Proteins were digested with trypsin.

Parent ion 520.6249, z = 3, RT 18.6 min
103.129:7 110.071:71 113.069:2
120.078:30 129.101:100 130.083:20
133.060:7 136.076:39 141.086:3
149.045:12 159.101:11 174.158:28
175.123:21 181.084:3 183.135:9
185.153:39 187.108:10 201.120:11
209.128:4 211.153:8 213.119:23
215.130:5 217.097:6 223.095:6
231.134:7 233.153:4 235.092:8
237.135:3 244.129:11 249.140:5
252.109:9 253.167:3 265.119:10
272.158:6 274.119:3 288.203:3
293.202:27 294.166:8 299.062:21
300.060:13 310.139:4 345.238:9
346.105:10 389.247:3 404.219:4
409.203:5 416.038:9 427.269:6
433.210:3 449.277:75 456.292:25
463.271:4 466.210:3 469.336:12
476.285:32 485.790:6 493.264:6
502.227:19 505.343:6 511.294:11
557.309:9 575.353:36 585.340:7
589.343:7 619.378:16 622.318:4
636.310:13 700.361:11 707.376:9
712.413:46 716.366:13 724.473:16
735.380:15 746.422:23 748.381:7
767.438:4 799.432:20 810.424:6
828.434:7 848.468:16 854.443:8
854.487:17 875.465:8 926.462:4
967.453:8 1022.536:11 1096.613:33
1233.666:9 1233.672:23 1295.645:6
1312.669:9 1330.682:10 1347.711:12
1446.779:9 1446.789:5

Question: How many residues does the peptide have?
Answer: Residue count: 14.

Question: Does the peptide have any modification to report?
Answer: No, there is none to report.

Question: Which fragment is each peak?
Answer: y2 +LR 288.203; y3 +T 389.247; y4 +S 476.285; y5 +V 575.353; y6 +H 712.413; y10 1096.613; y11 +H 1233.672; y12 +N 1347.711; y13 +V 1446.779; b6 636.310; b7 +V 735.380; b8 +L 848.468; b9 2+ +H 493.264; y9-H2O 2+ 511.294; y12-NH3 1330.682; imm H 110.071

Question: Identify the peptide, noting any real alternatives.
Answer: IVNHGDVLHVSTLR [99%]

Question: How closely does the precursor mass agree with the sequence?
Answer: Since the calculated m/z is 520.6266, the error works out to -3.3 ppm.

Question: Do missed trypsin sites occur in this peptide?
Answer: Missed sites: 0.

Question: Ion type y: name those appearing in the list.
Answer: y2, y3, y4, y5, y6, y10, y11, y12 and y13.